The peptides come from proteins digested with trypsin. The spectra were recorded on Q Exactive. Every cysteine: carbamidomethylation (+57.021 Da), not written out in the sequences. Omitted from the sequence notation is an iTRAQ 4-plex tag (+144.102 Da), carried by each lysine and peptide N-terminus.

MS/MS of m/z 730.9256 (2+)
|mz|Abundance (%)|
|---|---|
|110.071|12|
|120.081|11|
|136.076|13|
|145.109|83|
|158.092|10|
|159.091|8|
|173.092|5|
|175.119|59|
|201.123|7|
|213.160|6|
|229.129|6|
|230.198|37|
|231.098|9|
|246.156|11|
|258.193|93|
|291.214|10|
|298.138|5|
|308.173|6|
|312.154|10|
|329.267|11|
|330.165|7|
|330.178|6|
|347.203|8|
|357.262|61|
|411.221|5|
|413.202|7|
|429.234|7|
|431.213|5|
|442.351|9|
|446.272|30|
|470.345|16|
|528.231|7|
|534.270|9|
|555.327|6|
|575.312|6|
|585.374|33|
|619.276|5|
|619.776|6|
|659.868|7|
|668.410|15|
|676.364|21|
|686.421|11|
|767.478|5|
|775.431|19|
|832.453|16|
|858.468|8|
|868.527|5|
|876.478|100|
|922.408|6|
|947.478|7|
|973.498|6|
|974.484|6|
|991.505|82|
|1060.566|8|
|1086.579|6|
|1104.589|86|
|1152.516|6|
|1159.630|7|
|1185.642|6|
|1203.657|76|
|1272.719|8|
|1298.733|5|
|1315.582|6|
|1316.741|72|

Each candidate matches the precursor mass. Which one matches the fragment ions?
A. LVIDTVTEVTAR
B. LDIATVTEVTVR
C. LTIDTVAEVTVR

Option A.

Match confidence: 99%
Peak identities:
ion	m/z
whole tag	145.109
y1-NH3	158.092
internal-TA	173.092
y1	175.119
internal-TV	201.123
internal-VI	213.160
y2-NH3	229.129
a1	230.198
internal-TE	231.098
y2	246.156
b1	258.193
internal-IDT-H2O	312.154
a2	329.267
internal-IDT	330.165
y3-NH3	330.178
y3	347.203
b2	357.262
internal-VIDT	429.234
internal-TVTE	431.213
a3	442.351
y4	446.272
b3	470.345
y5	575.312
b4	585.374
b5-H2O	668.410
y6	676.364
b5	686.421
b6-H2O	767.478
y7	775.431
y8-H2O	858.468
b7-H2O	868.527
y8	876.478
y9-H2O	973.498
y9-NH3	974.484
y9	991.505
y10-H2O	1086.579
y10	1104.589
y11-H2O	1185.642
y11	1203.657